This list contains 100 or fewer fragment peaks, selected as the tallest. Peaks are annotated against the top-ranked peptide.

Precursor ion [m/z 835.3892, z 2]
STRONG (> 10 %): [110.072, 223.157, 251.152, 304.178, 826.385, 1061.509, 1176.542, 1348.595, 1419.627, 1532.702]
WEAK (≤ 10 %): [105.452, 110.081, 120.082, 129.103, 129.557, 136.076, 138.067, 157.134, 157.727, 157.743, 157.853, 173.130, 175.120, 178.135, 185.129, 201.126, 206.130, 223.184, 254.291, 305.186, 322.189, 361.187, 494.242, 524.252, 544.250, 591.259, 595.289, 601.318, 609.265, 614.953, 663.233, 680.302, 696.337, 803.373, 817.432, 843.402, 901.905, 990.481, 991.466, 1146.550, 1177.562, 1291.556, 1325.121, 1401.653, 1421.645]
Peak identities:
- 175.120: y1+ +R
- 361.187: y3+ +GE
- 524.252: y4+ +Y
- 595.289: y5+ +A
- 696.337: y6+ +T
- 843.402: y7+ +F
- 990.481: y8+ +F
- 1061.509: y9+ +A
- 1176.542: y10+ +D
- 1291.556: y11+ +D
- 1348.595: y12+ +G
- 1419.627: y13+ +A
- 1532.702: y14+ +L
- 251.152: b2+ +HL
- 322.189: b3+ +A
- 494.242: b5+ +GD
- 609.265: b6+ +D
- 680.302: b7+ +A
- 1146.550: b11+
- 304.178: b3-H2O+
- 591.259: b6-H2O+
- 223.157: a2+
- 826.385: precursor-H2O++
- 157.134: internal LA-CO
- 185.129: internal LA
- 110.072: imm(H)
- 120.082: imm(F)
- 136.076: imm(Y)
Top candidate: HLAGDDAFFTAYGER
P(correct): 0.99
Mods: none
Elemental formula: C75H104N20O24
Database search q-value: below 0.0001
Measured neutral mass: 1668.764 Da
Stretches of unproven order: G13-E14

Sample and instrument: The sample: material: cells; genotype: wild type; treatment: electron donor: ethanol; dose: 20 mM; medium: sulfate basal medium with cobalt and vitamin B12; time: mid-exponential phase. The sample was digested using trypsin. Data were collected with HCD fragmentation on Orbitrap Exploris 480.